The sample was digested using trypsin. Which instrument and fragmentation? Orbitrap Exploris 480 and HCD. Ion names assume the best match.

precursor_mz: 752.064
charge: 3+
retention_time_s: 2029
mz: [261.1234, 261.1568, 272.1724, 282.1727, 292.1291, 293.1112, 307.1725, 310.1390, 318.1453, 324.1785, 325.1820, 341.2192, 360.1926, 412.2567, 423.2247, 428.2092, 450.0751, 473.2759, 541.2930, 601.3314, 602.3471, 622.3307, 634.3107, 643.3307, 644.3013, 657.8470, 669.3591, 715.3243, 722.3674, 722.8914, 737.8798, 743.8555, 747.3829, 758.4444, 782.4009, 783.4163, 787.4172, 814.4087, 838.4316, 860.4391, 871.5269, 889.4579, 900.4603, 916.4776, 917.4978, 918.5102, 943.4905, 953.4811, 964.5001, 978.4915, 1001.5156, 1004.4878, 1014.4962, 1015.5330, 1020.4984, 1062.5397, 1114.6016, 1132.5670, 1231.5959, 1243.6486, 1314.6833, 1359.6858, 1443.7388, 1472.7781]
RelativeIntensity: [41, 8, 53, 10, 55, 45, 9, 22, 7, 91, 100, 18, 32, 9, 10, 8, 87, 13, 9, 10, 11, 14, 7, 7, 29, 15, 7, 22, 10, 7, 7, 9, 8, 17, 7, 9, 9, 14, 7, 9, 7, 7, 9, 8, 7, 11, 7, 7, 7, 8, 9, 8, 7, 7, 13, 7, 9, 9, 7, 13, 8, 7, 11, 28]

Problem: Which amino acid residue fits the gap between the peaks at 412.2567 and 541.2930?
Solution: The residue mass of glutamate (E) is 129.0426, which matches the gap of 129.0363.

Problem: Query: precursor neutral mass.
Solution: 2253.170 Da, the result of (m/z minus 1.00728) times 3.

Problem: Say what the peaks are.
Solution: 310.1390 (y(2)+ +QY); 423.2247 (y(3)+ +I); 782.4009 (y(6)+ +PYV); 341.2192 (b(3)+ +INL); 412.2567 (b(4)+ +A); 541.2930 (b(5)+ +E); 669.3591 (b(6)+ +Q); 889.4579 (b(8)+ +GY); 1004.4878 (b(9)+ +D); 1231.5959 (b(11)+ +LN); 1359.6858 (b(12)+ +K); 1472.7781 (b(13)+ +I); 916.4776 (b(16)++ +PYV); 292.1291 (y(2)-H2O+); 293.1112 (y(2)-NH3+); 1062.5397 (y(18)-NH3++); 964.5001 (b(17)-NH3++)

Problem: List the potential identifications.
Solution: INLAEQGYDLNKIPYVIQY
Estimated confidence: confident, 99%

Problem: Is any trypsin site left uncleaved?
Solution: 1, C-terminal to K12.

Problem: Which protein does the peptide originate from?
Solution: Mutual gliding-motility protein MglA (mglA, Q1DB04), residues 122 to 140.

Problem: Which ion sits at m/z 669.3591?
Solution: Assignment for m/z 669.3591: b(6)+, i.e. the first 6 residues (INLAEQ), charge 1+.